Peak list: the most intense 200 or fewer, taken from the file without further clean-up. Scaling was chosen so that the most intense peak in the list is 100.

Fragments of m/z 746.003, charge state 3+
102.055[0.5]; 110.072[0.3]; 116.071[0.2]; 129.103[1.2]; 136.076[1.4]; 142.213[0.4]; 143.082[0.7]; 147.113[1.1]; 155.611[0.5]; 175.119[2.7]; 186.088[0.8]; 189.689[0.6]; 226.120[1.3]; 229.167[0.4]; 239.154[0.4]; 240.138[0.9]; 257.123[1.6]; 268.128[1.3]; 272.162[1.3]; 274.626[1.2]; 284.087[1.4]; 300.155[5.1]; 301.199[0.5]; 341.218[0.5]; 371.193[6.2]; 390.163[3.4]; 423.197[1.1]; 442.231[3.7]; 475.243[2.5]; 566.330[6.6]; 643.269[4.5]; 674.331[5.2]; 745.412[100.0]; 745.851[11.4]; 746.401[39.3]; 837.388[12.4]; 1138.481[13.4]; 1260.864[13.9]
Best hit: [Formyl]-SALAAANSAQGQGDEYDQAANR
Probability: 40%
Other contenders: something unlisted (60%)
Ion assignments: 102.055 E immonium | 136.076 Y immonium | 143.082 internal AA | 175.119 y1 | 186.088 internal AN | 257.123 internal AAN | 272.162 a3 | 300.155 b3 | 371.193 b4 | 442.231 b5 | 674.331 y6 | 837.388 y7 | 1138.481 y10

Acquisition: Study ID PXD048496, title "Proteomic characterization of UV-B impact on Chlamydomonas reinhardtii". The sample originates from Chlamydomonas reinhardtii. Sample details: material: cells, membrane-enriched pellet; treatment: control (UV-B blocked); time: 16 h; medium: High Salt Medium. Enzymatic digestion was performed using trypsin. Run on Q Exactive HF.